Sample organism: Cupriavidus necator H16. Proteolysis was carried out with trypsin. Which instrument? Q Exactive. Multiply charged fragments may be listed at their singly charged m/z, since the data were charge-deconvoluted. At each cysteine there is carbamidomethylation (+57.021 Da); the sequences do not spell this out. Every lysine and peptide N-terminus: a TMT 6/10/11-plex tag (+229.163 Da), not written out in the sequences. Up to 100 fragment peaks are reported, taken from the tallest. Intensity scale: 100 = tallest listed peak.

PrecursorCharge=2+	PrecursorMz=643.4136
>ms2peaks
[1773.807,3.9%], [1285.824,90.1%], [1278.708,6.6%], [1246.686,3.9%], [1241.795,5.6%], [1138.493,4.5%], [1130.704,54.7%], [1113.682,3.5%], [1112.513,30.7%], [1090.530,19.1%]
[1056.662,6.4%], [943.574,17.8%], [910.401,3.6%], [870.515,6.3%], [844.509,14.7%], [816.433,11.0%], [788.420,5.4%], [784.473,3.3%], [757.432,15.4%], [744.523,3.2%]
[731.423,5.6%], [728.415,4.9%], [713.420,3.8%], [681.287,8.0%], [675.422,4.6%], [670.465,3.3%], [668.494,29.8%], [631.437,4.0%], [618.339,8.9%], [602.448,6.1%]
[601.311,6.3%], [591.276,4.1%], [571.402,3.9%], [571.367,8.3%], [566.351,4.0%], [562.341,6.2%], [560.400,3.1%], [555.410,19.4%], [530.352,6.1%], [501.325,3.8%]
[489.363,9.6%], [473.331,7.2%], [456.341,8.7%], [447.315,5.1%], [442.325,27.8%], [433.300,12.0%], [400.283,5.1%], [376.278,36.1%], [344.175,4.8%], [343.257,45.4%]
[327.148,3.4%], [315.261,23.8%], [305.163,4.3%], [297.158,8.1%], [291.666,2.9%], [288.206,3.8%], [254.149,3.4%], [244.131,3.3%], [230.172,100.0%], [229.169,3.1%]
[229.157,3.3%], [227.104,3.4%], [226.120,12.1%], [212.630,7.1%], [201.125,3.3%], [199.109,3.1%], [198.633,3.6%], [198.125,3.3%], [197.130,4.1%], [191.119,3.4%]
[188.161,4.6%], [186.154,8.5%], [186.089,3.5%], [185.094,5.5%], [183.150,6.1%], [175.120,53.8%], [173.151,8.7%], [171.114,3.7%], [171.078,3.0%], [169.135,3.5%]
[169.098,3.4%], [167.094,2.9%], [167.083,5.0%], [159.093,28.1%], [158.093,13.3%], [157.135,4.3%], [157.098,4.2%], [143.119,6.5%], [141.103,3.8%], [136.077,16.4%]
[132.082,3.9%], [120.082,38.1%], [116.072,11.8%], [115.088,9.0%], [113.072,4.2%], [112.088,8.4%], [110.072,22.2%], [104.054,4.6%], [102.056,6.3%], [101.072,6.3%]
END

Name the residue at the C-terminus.
It is arginine (R).

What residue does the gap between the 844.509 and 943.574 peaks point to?
The distance between the peaks is 99.065, which fits the residue mass of valine (V), 99.068.

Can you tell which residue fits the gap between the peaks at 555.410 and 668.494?
The spacing of 113.084 matches leucine or isoleucine (L/I), whose residue mass is 113.084.

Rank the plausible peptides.
LVILPQAFR - near certain

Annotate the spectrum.
101.072 [imm. Q]; 112.088 [imm. R-NH3]; 120.082 [imm. F]; 158.093 [y(1)-NH3]; 175.120 [y(1)]; 230.172 [whole tag]; 297.158 [int. PQA]; 305.163 [y(2)-NH3]; 315.261 [a(1)]; 343.257 [b(1)]; 442.325 [b(2)]; 555.410 [b(3)]; 601.311 [y(5)-NH3]; 618.339 [y(5)]; 668.494 [b(4)]; 731.423 [y(6)]; 844.509 [y(7)]; 943.574 [y(8)]; 1285.824 [p]

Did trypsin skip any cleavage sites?
Missed sites: 0.

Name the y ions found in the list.
y1, y5, y6, y7 and y8.